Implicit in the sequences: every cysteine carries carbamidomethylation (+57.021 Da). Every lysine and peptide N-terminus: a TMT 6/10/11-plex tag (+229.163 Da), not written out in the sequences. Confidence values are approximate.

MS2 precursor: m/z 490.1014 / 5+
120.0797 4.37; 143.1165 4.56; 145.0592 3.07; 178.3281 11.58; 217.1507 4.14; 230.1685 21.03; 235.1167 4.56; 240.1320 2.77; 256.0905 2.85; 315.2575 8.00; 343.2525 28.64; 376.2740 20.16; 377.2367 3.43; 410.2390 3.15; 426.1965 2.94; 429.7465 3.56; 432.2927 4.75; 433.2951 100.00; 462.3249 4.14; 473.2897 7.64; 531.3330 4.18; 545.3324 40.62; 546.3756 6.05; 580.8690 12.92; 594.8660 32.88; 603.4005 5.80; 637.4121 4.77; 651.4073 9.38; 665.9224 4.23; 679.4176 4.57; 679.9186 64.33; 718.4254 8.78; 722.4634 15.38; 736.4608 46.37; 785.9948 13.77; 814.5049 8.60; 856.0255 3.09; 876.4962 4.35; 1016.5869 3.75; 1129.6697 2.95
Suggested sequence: LPIPRPGEVLGLVGTN(deam)GIGK, 0.99
Formula: C106[13C]8H194N26[15N]2O30 | Monoisotopic mass: 2445.4725 Da | Error: -0.8 ppm | Matched intensity: 81% | Cleavages seen: 13 of 19 | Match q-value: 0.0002 | Observed mass: 2445.471 Da | Residues whose order the peaks leave open: P2-E8
Peak assignments:
120.0797 4.37 "?"; 143.1165 4.56 "?"; 145.0592 3.07 "?"; 178.3281 11.58 "?"; 217.1507 4.14 "y2^2"; 230.1685 21.03 "intact tag"; 235.1167 4.56 "?"; 240.1320 2.77 "?"; 256.0905 2.85 "?"; 315.2575 8.00 "a1"; 343.2525 28.64 "b1"; 376.2740 20.16 "y1"; 377.2367 3.43 "?"; 410.2390 3.15 "y6^2"; 426.1965 2.94 "?"; 429.7465 3.56 "y7-18^2"; 432.2927 4.75 "?"; 433.2951 100.00 "y2"; 462.3249 4.14 "?"; 473.2897 7.64 "?"; 531.3330 4.18 "?"; 545.3324 40.62 "b8^2"; 546.3756 6.05 "y3"; 580.8690 12.92 "?"; 594.8660 32.88 "b9^2"; 603.4005 5.80 "y4"; 637.4121 4.77 "?"; 651.4073 9.38 "b10^2"; 665.9224 4.23 "?"; 679.4176 4.57 "y12^2"; 679.9186 64.33 "b11^2"; 718.4254 8.78 "y5"; 722.4634 15.38 "?"; 736.4608 46.37 "b12^2"; 785.9948 13.77 "b13^2"; 814.5049 8.60 "b14^2"; 856.0255 3.09 "b15-18^2"; 876.4962 4.35 "y7"; 1016.5869 3.75 "?"; 1129.6697 2.95 "?"

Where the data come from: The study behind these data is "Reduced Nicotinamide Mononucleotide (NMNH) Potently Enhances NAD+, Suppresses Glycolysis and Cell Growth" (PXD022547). Source organism: Homo sapiens. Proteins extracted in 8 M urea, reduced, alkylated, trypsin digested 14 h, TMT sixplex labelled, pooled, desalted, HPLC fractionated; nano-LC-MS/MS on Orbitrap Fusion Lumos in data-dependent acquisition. Cleaved with trypsin. Acquisition: HCD on Orbitrap Fusion Lumos.